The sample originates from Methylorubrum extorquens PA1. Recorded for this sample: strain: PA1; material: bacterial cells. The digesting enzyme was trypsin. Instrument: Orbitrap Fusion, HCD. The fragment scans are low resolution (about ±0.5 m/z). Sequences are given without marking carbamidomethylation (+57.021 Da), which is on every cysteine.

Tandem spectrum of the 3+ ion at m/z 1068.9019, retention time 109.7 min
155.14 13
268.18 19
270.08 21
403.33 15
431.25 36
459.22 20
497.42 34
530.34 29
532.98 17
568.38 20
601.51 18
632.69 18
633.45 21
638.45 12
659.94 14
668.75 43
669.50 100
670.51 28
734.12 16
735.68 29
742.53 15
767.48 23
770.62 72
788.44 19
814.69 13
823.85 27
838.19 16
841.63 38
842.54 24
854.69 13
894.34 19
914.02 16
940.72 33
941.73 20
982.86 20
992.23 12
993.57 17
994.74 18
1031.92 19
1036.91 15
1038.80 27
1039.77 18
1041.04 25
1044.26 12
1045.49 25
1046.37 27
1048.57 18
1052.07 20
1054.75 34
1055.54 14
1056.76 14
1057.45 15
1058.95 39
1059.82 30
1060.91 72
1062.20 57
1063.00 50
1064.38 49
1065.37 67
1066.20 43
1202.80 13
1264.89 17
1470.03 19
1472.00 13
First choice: SPATFTAFGLAAEAESLAPGLYVVATPIGNLR (high)
Monoisotopic mass: 3203.6867 Da; Precursor error: -0.9 ppm; Share of listed intensity explained: 32%; Bonds covered: 9 of 31; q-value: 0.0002
Labelled peaks:
155.14 13 n/a
268.18 19 n/a
270.08 21 n/a
403.33 15 n/a
431.25 36 n/a
459.22 20 n/a
497.42 34 b10^2
530.34 29 n/a
532.98 17 n/a
568.38 20 n/a
601.51 18 n/a
632.69 18 n/a
633.45 21 n/a
638.45 12 n/a
659.94 14 n/a
668.75 43 n/a
669.50 100 y6
670.51 28 y6+i
734.12 16 n/a
735.68 29 y14^2
742.53 15 n/a
767.48 23 b16-H2O^2
770.62 72 y7
788.44 19 n/a
814.69 13 n/a
823.85 27 n/a
838.19 16 n/a
841.63 38 y8
842.54 24 y8+i
854.69 13 n/a
894.34 19 n/a
914.02 16 n/a
940.72 33 y9
941.73 20 y9+i
982.86 20 n/a
992.23 12 n/a
993.57 17 b10
994.74 18 n/a
1031.92 19 n/a
1036.91 15 n/a
1038.80 27 n/a
1039.77 18 y10
1041.04 25 n/a
1044.26 12 n/a
1045.49 25 n/a
1046.37 27 n/a
1048.57 18 n/a
1052.07 20 n/a
1054.75 34 n/a
1055.54 14 n/a
1056.76 14 n/a
1057.45 15 n/a
1058.95 39 n/a
1059.82 30 n/a
1060.91 72 n/a
1062.20 57 y21-H2O^2
1063.00 50 n/a
1064.38 49 n/a
1065.37 67 n/a
1066.20 43 n/a
1202.80 13 y11
1264.89 17 b13
1470.03 19 y14
1472.00 13 n/a